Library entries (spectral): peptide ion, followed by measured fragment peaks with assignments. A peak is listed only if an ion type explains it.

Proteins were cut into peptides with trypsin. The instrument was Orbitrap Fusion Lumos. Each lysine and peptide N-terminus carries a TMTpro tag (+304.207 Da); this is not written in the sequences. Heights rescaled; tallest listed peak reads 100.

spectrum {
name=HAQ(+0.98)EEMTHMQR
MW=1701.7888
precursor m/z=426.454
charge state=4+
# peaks
(110.071) 96 <immonium H>
(175.119) 38 <y1>
(201.087) 15 <int. AQ(+0.98)>
(221.640) 42 <b1++>
(233.095) 12 <int. MT>
(257.160) 25 <b2++>
(259.092) 15 <int. Q(+0.98)E>
(286.142) 26 <y4++>
(303.177) 26 <y2>
(305.214) 50 <tag ion>
(321.680) 34 <b3++>
(336.666) 16 <y5++>
(386.201) 59 <b4++>
(414.279) 22 <a1>
(434.217) 100 <y3>
(441.719) 14 <b5-H2O++>
(442.275) 52 <b1>
(450.722) 84 <b5++>
(513.309) 13 <b2>
(571.276) 46 <y4>
(586.748) 13 <y9-H2O++>
(642.353) 18 <b3>
(672.323) 45 <y5>
(803.363) 18 <y6>
(900.438) 14 <b5>
(932.406) 11 <y7>
}
Estimated probability: 99%

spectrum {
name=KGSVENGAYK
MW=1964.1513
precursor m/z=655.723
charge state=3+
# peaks
(305.215) 29 <tag ion>
(369.263) 19 <b1++>
(397.774) 12 <b2++>
(441.288) 47 <b3++>
(451.320) 100 <y1>
(490.823) 50 <b4++>
(555.344) 47 <b5++>
(612.366) 50 <b6++>
(614.384) 63 <y2>
(640.875) 54 <b7++>
(650.049) 67 <prec-NH3+++>
(676.394) 60 <b8++>
(737.516) 14 <b1>
(742.443) 44 <y4>
(757.926) 26 <b9++>
(856.482) 43 <y5>
(985.525) 28 <y6>
(1084.596) 11 <y7>
(1109.678) 10 <b5>
(1171.620) 9 <y8>
(1223.728) 9 <b6>
(1228.651) 40 <y9>
(1351.777) 16 <b8>
(1514.840) 8 <b9>
}
Estimated probability: 99%

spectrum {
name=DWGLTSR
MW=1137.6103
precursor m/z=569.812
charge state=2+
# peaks
(244.108) 1 <int. WG>
(245.124) 6 <y2-NH3>
(262.150) 3 <y2>
(346.172) 6 <y3-NH3>
(357.192) 2 <int. WGL>
(363.198) 3 <y3>
(420.241) 21 <b1>
(459.254) 1 <y4-NH3>
(476.282) 2 <y4>
(516.277) 1 <y5-NH3>
(533.304) 5 <y5>
(560.806) 6 <prec-H2O++>
(578.324) 1 <a2>
(606.318) 3 <b2>
(663.342) 22 <b3>
(701.373) 4 <y6-H2O>
(702.355) 5 <y6-NH3>
(719.382) 100 <y6>
(748.431) 7 <a4>
(776.425) 13 <b4>
(859.463) 2 <b5-H2O>
(877.474) 4 <b5>
}
Estimated probability: 99%

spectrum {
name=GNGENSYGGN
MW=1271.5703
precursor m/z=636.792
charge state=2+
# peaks
(136.076) 64 <immonium Y>
(190.082) 26 <y2>
(230.077) 20 <y3-NH3>
(247.103) 22 <y3>
(278.114) 14 <int. YGG>
(476.281) 26 <b2>
(533.302) 65 <b3>
(634.348) 19 <a4>
(662.344) 100 <b4>
(748.391) 20 <a5>
(776.383) 68 <b5>
(835.426) 27 <a6>
(845.407) 78 <b6-H2O>
(863.415) 90 <b6>
(1026.477) 16 <b7>
}
Estimated probability: 99%

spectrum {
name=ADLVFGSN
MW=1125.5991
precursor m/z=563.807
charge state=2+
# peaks
(120.080) 33 <immonium F>
(202.082) 6 <y2-H2O>
(203.065) 9 <y2-NH3>
(205.097) 9 <int. FG>
(220.092) 16 <y2>
(259.103) 14 <y3-H2O>
(277.113) 4 <y3>
(292.128) 8 <int. FGS>
(305.214) 7 <tag ion>
(348.258) 2 <a1>
(376.251) 8 <b1>
(406.172) 4 <y4-H2O>
(407.154) 2 <y4-NH3>
(424.182) 4 <y4>
(491.277) 62 <b2>
(576.368) 9 <a3>
(604.361) 100 <b3>
(675.435) 14 <a4>
(685.423) 2 <b4-H2O>
(703.430) 78 <b4>
(822.502) 4 <a5>
(850.502) 8 <b5>
(907.520) 3 <b6>
}
Estimated probability: 99%